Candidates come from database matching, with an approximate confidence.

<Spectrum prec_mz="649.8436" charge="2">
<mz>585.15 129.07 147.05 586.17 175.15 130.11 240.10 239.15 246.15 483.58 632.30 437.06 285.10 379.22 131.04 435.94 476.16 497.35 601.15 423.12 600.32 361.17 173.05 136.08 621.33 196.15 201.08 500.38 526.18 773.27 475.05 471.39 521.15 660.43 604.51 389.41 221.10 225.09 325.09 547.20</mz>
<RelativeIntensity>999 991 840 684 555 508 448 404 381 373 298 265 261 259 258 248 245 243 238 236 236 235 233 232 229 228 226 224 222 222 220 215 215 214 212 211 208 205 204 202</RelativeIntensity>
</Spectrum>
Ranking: {"LQHM[Oxidation]ILADDVK": "99%"}
Share of listed intensity explained: 32%
Protein: N-acylneuraminate-9-phosphatase (Nanp, Q9CPT3)
Order not shown by the fragments: L1-H3
Ion assignments: {"y1-18": 129.07, "y1": 147.05, "y2": 246.15, "b3": 379.22, "y4": 476.16, "y3 or b3-18": 361.17, "b5-18": 621.33, "b4": 526.18, "y7": 773.27, "y6": 660.43, "b2-17": 225.09, "y5": 547.20}

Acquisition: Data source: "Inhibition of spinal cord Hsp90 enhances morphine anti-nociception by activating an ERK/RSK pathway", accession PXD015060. The sample was sourced from Mus musculus. Conditions of this sample: material: spinal cord lysate; extract: SDS-PAGE gel slice, in-gel trypsin digest. Spectra were acquired on Orbitrap Fusion Lumos. Expect fragment mass errors of up to 0.5 m/z.